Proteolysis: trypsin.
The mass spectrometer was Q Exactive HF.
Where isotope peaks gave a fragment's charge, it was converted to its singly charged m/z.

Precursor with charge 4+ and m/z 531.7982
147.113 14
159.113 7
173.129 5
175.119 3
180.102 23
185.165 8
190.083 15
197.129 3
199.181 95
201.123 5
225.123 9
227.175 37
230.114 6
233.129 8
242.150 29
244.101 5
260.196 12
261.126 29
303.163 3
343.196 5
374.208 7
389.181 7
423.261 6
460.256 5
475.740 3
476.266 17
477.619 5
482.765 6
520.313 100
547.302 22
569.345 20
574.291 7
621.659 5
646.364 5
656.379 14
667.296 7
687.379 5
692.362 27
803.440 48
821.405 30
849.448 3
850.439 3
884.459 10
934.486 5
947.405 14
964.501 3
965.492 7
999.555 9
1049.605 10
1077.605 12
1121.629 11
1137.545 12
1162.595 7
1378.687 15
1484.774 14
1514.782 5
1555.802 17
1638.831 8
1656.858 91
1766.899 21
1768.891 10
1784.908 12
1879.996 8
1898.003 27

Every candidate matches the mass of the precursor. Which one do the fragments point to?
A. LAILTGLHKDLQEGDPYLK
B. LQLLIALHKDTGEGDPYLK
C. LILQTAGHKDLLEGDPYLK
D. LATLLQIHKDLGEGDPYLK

C: LILQTAGHKDLLEGDPYLK.

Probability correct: 99%
Annotated peaks: [(147.113, "y1+"), (260.196, "y2+"), (423.261, "y3+"), (520.313, "y4+"), (692.362, "y6+"), (821.405, "y7+"), (934.486, "y8+"), (1162.595, "y10+"), (1484.774, "y13+"), (1555.802, "y14+"), (1656.858, "y15+"), (1784.908, "y16+"), (1898.003, "y17+"), (227.175, "b2+"), (1077.605, "b10+"), (1766.899, "y16-H2O+"), (1879.996, "y17-H2O+"), (199.181, "a2+"), (1049.605, "a10+"), (230.114, "internal QT"), (242.150, "internal LQ"), (343.196, "internal LQT"), (374.208, "internal PYL")]